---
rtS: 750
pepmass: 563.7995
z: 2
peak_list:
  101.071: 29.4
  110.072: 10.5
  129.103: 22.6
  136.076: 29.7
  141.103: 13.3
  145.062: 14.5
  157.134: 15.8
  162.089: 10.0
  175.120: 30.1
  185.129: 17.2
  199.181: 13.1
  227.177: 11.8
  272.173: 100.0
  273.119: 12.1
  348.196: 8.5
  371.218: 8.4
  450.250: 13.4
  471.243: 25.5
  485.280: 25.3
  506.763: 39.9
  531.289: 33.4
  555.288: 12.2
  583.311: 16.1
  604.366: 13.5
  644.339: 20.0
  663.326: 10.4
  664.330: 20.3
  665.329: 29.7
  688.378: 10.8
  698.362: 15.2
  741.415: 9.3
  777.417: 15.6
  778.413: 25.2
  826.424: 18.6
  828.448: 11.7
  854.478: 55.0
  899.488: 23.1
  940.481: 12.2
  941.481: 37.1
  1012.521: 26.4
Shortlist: {"SGQPLGVTDPR": 0.99}
Modifications: none
Molecular formula: C47H79N15O17
Cleavages seen: 5 of 10
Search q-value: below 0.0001
Organism: Acididesulfobacillus acetoxydans
Order not shown by the fragments: S1-G2, P4-L5, G6-D9
Ions assigned: immonium Q = 101.071 | b(2) = 145.062 | y(1) = 175.120 | y(2) = 272.173 | b(3) = 273.119 | precursor-NH3++ = 555.288 | internal-PLGVTD = 583.311 | y(6) = 644.339 | y(8) = 854.478

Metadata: This one is from Acididesulfobacillus acetoxydans. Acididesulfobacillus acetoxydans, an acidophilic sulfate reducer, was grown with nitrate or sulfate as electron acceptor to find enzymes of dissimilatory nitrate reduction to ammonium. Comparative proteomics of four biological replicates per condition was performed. The sample: strain: DSM 29876; material: cells; medium: anoxic basal medium with glycerol and yeast extract; time: mid-exponential phase; treatment: sulfate as electron acceptor (20 mM sulfate). Proteolysis: trypsin. Fragmentation: HCD; instrument: Orbitrap Exploris 480.